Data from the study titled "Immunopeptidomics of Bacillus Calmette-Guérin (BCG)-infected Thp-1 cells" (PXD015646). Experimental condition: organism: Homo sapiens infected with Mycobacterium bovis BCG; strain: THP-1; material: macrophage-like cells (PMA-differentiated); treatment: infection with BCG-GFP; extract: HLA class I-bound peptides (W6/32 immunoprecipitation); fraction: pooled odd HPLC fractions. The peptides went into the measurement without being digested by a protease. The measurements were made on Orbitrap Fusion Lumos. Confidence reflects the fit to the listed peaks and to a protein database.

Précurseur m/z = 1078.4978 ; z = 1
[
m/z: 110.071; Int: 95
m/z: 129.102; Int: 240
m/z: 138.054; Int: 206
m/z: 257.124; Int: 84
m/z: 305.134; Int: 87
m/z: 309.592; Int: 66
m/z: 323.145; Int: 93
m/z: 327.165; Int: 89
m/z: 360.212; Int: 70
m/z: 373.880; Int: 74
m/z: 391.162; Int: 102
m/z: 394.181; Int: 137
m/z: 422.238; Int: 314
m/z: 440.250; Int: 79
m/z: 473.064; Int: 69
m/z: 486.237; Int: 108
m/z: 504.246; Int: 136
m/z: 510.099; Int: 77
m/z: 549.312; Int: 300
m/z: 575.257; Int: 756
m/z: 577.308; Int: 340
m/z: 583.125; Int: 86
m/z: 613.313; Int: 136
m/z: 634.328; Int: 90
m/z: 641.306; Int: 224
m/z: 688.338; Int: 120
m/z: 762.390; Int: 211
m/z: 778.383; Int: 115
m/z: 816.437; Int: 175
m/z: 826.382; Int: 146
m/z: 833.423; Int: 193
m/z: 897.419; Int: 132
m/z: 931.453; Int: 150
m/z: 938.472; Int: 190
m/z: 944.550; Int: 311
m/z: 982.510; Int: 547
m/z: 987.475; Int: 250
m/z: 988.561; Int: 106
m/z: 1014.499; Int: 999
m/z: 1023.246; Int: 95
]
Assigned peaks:
575.257 → y5
688.338 → y6 +I
816.437 → y7 +K
931.453 → y8 +D
391.162 → b3 +M[Oxidation]DK
504.246 → b4 +I
641.306 → b5 +H
826.382 → b7 +GQ
897.419 → b8 +A
327.165 → b3-CH4SO
440.250 → b4-CH4SO
486.237 → b4-H2O
577.308 → b5-CH4SO
634.328 → b6-CH4SO
762.390 → b7-CH4SO
833.423 → b8-CH4SO
613.313 → a5
1014.499 → prec-CH4SO
257.124 → int GQA
323.145 → int HGQ
394.181 → int HGQA
110.071 → imm(H)
Sequences that fit:
1. M[Oxidation]DKIHGQAY, 0.99
Molecular formula: C46H71N13O15S | Calculated mass: 1077.4913 Da | Cleavages seen: 7 of 8 | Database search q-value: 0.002 | Source protein: Zinc finger MYM-type protein 1 (ZMYM1, Q5SVZ6) | Neutral mass: 1077.491 Da | Order not fixed by the main ion series: G6-Q7